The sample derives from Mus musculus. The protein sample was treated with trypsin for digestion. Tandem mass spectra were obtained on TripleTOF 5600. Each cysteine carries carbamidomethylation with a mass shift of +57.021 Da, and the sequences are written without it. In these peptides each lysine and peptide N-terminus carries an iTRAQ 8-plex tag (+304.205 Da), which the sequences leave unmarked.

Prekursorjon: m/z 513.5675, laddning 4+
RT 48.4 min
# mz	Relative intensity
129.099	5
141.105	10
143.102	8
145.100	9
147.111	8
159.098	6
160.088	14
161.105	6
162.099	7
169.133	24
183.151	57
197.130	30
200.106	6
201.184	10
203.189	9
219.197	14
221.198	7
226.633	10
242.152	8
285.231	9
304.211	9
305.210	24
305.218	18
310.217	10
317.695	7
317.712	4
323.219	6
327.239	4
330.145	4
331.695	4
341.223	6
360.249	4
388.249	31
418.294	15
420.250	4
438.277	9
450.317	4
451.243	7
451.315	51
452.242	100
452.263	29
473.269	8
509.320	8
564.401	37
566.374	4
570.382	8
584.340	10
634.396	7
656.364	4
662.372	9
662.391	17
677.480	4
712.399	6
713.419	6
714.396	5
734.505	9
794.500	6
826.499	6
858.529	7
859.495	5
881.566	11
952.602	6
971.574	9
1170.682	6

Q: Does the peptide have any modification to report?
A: Yes, the peptide has oxidation on M1.

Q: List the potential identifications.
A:
#1 M[Oxidation]PIPVIQAFGILK (almost certain)

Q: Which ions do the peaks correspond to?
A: 305.210 = tag ion, 451.315 = y1, 452.242 = b1, 509.320 = prec-NH3 4+, 564.401 = y2, 634.396 = a3, 662.391 = b3, 677.480 = y3, 734.505 = y4, 794.500 = b5-CH4SO, 881.566 = y5, 952.602 = y6, 971.574 = b6, 1170.682 = b8